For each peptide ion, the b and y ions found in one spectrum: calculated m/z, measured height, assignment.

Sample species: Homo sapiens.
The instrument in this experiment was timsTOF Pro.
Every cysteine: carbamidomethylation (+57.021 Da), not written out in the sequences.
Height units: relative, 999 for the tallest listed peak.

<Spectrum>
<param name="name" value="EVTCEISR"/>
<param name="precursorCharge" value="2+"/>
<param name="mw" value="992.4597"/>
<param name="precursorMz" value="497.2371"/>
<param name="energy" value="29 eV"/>
<Mz>262.151 765.356 664.308 504.278 490.197 229.118 375.235 864.424</Mz>
<rel>999 971 850 831 458 453 420 247</rel>
<ann>"y2" "y6" "y5" "y4" "b4" "b2" "y3" "y7"</ann>
</Spectrum>

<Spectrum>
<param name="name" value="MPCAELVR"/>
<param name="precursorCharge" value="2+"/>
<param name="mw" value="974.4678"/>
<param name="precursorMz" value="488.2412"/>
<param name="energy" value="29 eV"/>
<Mz>747.382 587.351 274.187 844.435 516.314 387.271 389.131 702.295</Mz>
<rel>999 805 755 552 275 233 233 119</rel>
<ann>"y6" "y5" "y2" "y7" "y4" "y3" "b3" "b6"</ann>
</Spectrum>

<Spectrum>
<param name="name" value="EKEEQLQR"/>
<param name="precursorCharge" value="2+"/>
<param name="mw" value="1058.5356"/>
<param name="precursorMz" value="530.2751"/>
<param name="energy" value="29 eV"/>
<Mz>416.262 802.405 644.289 930.500 757.373 544.320 673.363</Mz>
<rel>999 654 614 599 573 411 218</rel>
<ann>"y3" "y6" "b5" "y7" "b6" "y4" "y5"</ann>
</Spectrum>

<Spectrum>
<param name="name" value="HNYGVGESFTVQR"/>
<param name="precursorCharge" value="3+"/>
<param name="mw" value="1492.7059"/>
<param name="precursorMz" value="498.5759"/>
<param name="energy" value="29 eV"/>
<Mz>472.194 503.294 737.394 402.246 415.172 252.109 571.262 844.358 923.458 650.362 628.284 866.437 757.326</Mz>
<rel>999 780 571 566 469 418 403 357 326 321 316 316 224</rel>
<ann>"b4" "y4" "y6" "y3" "b3" "b2" "b5" "b8" "y8" "y5" "b6" "y7" "b7"</ann>
</Spectrum>

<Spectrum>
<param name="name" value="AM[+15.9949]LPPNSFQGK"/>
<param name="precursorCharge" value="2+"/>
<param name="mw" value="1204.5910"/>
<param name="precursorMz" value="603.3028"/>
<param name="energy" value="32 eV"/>
<Mz>777.389 219.080 874.442 987.526 874.413 429.217 680.336</Mz>
<rel>999 782 604 604 527 519 70</rel>
<ann>"y7" "b2" "y8" "y9" "b8" "b4" "y6"</ann>
</Spectrum>

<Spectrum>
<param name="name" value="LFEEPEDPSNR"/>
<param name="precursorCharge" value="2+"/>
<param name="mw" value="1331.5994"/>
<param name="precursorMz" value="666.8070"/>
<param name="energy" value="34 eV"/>
<Mz>473.247 814.369 943.412 588.274 1072.454 519.245 1219.523 390.202 860.367 717.316</Mz>
<rel>999 979 504 269 269 263 243 235 227 131</rel>
<ann>"y4" "y7" "y8" "y5" "y9" "b4" "y10" "b3" "b7" "y6"</ann>
</Spectrum>

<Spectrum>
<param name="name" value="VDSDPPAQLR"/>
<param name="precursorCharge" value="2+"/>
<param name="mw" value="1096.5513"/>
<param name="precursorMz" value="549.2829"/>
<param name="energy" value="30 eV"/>
<Mz>681.404 584.352 810.363 487.299 682.304 883.463 796.431 998.490</Mz>
<rel>999 301 191 184 147 147 132 113</rel>
<ann>"y6" "y5" "b8" "y4" "b7" "y8" "y7" "y9"</ann>
</Spectrum>

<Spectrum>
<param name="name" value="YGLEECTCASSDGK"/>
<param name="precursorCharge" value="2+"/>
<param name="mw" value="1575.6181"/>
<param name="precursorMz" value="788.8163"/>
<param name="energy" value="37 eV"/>
<Mz>724.293 319.161 1243.457 334.176 853.340 985.371 592.261 463.219 406.193 493.225 1114.414 752.292 825.341 564.262 1258.471 1084.407</Mz>
<rel>999 889 834 825 760 760 742 715 651 614 605 541 532 486 458 101</rel>
<ann>"y7" "y3" "y11" "b3" "b7" "y9" "b5" "b4" "y4" "y5" "y10" "b6" "y8" "y6" "b11" "b9"</ann>
</Spectrum>

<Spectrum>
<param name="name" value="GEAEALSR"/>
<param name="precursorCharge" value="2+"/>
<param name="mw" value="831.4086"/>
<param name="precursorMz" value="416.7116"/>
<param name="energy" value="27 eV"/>
<Mz>375.235 646.352 575.315 446.272 262.151 658.304</Mz>
<rel>999 904 760 661 368 298</rel>
<ann>"y3" "y6" "y5" "y4" "y2" "b7"</ann>
</Spectrum>

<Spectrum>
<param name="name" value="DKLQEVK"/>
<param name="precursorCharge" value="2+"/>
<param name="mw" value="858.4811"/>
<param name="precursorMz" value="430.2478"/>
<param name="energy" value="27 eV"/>
<Mz>616.366 375.224 357.213 614.314 244.129 485.272 503.282 744.461 713.383</Mz>
<rel>999 724 446 403 375 332 289 260 235</rel>
<ann>"y5" "y3" "b3" "b5" "b2" "b4" "y4" "y6" "b6"</ann>
</Spectrum>

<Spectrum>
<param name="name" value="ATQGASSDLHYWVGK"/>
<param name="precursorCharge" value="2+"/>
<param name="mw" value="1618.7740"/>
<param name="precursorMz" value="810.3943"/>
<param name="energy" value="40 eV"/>
<Mz>429.209 789.404 1104.547 1191.579 968.443 489.282 516.241 303.203 902.488 1416.654 1017.515 1319.638 358.172 831.384 1262.616 652.345</Mz>
<rel>999 487 463 455 386 349 317 305 264 252 244 244 240 211 207 187</rel>
<ann>"b5" "y6" "y9" "y10" "b10" "y4" "b6" "y3" "y7" "b13" "y8" "y12" "b4" "b9" "y11" "y5"</ann>
</Spectrum>